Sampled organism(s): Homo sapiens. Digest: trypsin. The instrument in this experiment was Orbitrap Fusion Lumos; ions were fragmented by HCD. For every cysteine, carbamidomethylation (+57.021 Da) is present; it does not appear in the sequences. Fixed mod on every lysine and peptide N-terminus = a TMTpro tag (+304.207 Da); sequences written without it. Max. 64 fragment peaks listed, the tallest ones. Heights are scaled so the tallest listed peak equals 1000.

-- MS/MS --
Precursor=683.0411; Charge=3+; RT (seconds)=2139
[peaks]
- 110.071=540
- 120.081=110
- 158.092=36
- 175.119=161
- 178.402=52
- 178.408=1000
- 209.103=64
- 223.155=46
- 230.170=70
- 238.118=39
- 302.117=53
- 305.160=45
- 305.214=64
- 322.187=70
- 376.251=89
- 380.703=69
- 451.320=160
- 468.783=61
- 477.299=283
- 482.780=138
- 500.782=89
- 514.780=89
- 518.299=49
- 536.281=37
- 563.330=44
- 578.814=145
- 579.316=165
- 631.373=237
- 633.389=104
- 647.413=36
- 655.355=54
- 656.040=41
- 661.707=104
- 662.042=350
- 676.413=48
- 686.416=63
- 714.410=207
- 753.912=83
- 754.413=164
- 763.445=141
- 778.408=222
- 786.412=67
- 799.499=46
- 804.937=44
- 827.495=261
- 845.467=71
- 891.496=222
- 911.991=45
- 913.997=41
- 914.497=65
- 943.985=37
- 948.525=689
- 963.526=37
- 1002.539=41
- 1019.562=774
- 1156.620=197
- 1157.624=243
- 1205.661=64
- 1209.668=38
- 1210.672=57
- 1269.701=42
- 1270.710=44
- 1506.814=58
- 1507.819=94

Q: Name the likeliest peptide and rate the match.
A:
#1 ATPGM(ox)LHAGQSLQIFR	high

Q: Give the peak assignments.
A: 175.119 = y(1) +R, 322.187 = y(2) +F, 563.330 = y(4) +QI, 676.413 = y(5) +L, 763.445 = y(6) +S, 948.525 = y(8) +GQ, 1019.562 = y(9) +A, 1269.701 = y(11) +LH, 376.251 = b(1) +A, 477.299 = b(2) +T, 631.373 = b(4) +PG, 778.408 = b(5) +M(ox), 891.496 = b(6) +L, 514.780 = b(7)++ +H, 1156.620 = b(9) +AG, 578.814 = b(9)++, 158.092 = y(1)-NH3, 305.160 = y(2)-NH3, 1002.539 = y(9)-NH3, 1506.814 = y(14)-CH4SO, 714.410 = b(5)-CH4SO, 827.495 = b(6)-CH4SO, 661.707 = parent-CH4SO+++, 209.103 = internal HA, 302.117 = internal PGM(ox), 110.071 = imm H, 120.081 = imm F, 305.214 = tag ion, 579.316 = b(9)++ M+1, 1157.624 = b(9) M+1, 1270.710 = y(11) M+1, 1507.819 = y(14)-CH4SO M+1

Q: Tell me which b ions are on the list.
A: b1, b2, b4, b5, b6, b7 and b9.

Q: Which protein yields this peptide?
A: Integrator complex subunit 11 (INTS11, Q5TA45), residues 323 to 338.

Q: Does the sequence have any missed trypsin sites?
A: None present.